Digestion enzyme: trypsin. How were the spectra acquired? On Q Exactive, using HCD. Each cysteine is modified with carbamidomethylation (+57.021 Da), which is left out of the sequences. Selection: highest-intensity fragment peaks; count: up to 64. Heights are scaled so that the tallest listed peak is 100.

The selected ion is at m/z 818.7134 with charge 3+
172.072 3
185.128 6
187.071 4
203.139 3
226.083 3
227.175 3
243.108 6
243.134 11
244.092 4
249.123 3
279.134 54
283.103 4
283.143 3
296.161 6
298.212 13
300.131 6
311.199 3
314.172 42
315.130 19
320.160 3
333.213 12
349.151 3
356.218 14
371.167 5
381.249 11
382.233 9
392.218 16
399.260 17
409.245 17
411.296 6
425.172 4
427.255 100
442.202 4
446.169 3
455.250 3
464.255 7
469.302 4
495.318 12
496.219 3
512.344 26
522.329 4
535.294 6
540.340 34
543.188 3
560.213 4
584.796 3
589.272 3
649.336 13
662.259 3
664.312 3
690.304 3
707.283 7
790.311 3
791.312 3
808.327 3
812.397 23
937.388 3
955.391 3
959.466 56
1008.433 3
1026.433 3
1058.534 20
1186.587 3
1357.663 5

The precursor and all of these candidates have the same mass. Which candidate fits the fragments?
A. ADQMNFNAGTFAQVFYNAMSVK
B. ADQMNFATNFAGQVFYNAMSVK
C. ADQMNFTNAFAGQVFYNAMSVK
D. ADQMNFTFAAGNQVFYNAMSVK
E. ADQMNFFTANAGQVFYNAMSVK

The answer is D, ADQMNFTFAAGNQVFYNAMSVK.

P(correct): 0.99
Annotated peaks:
959.466,y8
812.397,y7
1058.534,y9
315.130,b3
649.336,y6
333.213,y3
464.255,y4
707.283,b6
535.294,y5
300.131,int GNQ
243.108,int AGN
371.167,int AGNQ
1357.663,y12
187.071,b2
560.213,b5
446.169,b4
937.388,b8-H2O
1186.587,y10
320.160,int TFA
496.219,int FYNA
791.312,b7-NH3
808.327,b7
1026.433,b9
543.188,b5-NH3
955.391,b8
584.796,y10-H2O++
790.311,b7-H2O
349.151,int YNA
1008.433,b9-H2O